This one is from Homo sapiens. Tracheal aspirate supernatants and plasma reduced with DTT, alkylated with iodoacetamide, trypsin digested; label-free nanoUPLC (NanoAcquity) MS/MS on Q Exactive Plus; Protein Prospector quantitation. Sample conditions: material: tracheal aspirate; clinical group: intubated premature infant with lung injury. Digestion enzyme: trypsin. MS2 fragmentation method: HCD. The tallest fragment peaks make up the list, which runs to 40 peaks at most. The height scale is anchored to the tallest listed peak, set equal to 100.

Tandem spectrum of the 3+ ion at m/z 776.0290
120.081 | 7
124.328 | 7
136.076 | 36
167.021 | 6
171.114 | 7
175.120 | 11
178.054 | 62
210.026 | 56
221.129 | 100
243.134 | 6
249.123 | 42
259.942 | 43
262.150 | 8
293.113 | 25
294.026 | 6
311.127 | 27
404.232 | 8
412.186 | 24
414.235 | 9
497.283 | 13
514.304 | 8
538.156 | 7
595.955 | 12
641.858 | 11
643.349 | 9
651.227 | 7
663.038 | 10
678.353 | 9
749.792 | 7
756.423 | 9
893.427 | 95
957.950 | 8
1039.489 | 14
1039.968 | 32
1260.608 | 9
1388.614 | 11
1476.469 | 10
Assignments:
m/z 175.120: y1 +R
m/z 262.150: y2 +S
m/z 678.353: y6
m/z 1260.608: y11
m/z 893.427: y16++
m/z 957.950: y17++ +E
m/z 1039.489: y18++ +Y
m/z 249.123: b2 +TF
m/z 412.186: b3 +Y
m/z 221.129: a2
m/z 243.134: internal EI
m/z 293.113: internal YE
m/z 120.081: immonium F
m/z 136.076: immonium Y
Peptide: TFYEPGEEITYSCKPGYVSR
Confidence: 90%
Formula: C105H152N24O34S | Calculated monoisotopic mass: 2325.0623 Da | Cleavages seen: 7 of 19 | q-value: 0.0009 | Precursor neutral mass: 2325.065 Da